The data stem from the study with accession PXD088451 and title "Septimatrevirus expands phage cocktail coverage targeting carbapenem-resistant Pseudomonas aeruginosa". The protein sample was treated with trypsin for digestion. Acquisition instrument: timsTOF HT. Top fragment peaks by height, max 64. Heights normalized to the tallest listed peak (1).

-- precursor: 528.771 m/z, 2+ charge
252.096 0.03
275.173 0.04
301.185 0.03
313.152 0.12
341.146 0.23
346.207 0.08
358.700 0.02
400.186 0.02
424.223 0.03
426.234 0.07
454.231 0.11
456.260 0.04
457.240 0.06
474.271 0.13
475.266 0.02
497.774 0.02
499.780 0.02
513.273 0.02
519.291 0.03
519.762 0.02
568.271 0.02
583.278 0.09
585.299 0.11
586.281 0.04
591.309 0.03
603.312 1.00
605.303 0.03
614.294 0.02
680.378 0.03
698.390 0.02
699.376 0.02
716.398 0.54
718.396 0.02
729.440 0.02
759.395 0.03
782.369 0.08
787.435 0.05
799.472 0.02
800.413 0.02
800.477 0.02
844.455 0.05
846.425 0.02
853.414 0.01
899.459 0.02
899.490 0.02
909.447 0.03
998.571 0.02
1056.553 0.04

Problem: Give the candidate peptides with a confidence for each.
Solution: [-17.0265]-QTGAIEQAAGK
Assignment confidence: very high

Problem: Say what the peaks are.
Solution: 252.096: b3-H2O, 275.173: y3, 313.152: a4, 341.146: b4, 346.207: y4, 358.700: y7^2+, 400.186: int EQAA, 426.234: a5, 454.231: b5, 457.240: y5-NH3, 474.271: y5, 519.762: precursor-H2O^2+, 583.278: b6, 585.299: y6-H2O, 586.281: y6-NH3, 603.312: y6, 698.390: y7-H2O, 699.376: y7-NH3, 716.398: y7, 782.369: b8, 787.435: y8, 844.455: y9, 853.414: b9

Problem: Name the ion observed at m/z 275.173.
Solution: m/z 275.173 is assigned as y3, that is, the last 3 residues (AGK), charge 1+.